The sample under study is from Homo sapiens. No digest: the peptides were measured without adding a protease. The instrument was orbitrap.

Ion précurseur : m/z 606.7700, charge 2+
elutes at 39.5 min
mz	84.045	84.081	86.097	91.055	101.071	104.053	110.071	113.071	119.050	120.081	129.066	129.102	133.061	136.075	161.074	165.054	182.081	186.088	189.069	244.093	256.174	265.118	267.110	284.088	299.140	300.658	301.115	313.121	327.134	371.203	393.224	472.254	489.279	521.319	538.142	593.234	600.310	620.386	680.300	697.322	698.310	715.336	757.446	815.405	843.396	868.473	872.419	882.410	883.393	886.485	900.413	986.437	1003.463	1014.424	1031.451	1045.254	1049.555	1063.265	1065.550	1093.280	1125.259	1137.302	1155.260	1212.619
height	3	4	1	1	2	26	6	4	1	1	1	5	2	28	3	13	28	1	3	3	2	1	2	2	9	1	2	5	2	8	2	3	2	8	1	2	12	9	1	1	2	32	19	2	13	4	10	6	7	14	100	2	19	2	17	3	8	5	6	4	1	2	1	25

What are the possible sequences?
RVDTQDQGMY
ID confidence: very high
Alternatives: nothing close

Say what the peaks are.
mz,ion
84.05,Q-NH3 immonium
101.07,Q immonium
104.05,M immonium
136.08,Y immonium
161.07,int GM-CO
182.08,y_1
186.09,int QG
189.07,int GM
244.09,int QD
256.17,b_2
300.66,b_5²⁺
301.12,int DQG
313.12,y_2
371.20,b_3
472.25,b_4
600.31,b_5
697.32,b_6-H2O
698.31,b_6-NH3
715.34,b_6
815.41,a_7
843.40,b_7
872.42,a_8
882.41,b_8-H2O
883.39,b_8-NH3
900.41,b_8
1003.46,a_9
1014.42,b_9-NH3
1031.45,b_9
Probably mixed in: YYEHVKARF/2 at m/z 606.81, with b_2 327.13, y_3 393.22, y_4 521.32, b_4 593.23, y_5 620.39, y_6 757.45, y_7 886.49, y_8 1049.56